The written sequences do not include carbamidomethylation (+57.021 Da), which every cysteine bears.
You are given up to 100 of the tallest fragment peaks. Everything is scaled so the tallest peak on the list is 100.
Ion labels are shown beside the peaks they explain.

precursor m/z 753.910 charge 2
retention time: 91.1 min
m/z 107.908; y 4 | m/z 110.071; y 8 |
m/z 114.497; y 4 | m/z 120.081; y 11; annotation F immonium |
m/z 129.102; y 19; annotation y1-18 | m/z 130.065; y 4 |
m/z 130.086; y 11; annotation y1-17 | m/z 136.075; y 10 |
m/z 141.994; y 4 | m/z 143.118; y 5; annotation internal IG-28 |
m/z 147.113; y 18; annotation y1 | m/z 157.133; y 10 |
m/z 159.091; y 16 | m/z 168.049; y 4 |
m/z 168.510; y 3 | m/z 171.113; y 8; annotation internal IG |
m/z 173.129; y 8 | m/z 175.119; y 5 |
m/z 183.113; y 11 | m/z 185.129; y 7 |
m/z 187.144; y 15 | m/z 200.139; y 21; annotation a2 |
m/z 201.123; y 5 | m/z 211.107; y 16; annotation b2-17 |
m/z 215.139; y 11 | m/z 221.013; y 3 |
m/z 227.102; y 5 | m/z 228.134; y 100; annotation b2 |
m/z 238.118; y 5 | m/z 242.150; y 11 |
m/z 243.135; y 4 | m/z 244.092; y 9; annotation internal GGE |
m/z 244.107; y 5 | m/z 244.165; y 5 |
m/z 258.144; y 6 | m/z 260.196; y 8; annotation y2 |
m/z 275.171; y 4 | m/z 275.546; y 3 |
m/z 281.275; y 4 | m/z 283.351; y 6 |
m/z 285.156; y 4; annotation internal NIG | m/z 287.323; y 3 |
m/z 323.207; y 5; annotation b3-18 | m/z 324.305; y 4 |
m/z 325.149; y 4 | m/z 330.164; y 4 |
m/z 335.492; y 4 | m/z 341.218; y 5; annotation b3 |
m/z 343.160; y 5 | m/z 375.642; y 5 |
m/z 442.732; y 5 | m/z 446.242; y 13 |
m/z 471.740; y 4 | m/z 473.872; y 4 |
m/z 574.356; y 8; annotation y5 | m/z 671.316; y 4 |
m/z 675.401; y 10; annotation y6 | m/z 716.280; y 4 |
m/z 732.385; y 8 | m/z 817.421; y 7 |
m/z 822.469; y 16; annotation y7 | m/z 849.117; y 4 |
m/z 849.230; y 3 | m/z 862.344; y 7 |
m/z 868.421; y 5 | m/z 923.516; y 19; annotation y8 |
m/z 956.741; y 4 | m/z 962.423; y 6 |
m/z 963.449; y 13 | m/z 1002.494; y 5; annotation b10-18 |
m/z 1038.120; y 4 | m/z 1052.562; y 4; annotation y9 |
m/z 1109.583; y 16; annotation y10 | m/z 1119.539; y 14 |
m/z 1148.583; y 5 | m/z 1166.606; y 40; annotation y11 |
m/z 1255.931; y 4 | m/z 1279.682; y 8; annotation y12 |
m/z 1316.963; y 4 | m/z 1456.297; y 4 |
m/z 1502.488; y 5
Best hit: INIGGETFTSQVIK, near certain, 99%
PTMs: none
Elemental formula: C67H111N17O22
Theoretical neutral mass: 1505.8090 Da
Source protein: Extended synaptotagmin-1 (esyt1b, A0A8C4HT70)
Location: 658-671

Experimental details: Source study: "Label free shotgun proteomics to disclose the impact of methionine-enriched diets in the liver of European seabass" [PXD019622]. The sample material stems from Dicentrarchus labrax. European seabass juveniles were fed plant-based diets with four dietary methionine levels (0.77%, 1%, 1.36% and 1.66% w/w; 1% is the reference diet) for 85 days in triplicate tanks. Liver proteomes of three fish per tank (nine per diet) were compared by label-free shotgun proteomics to assess the hepatic response to methionine supplementation. Conditions of this sample: material: liver; time: 85 days of feeding. The digest was prepared with trypsin. Spectra from Q Exactive.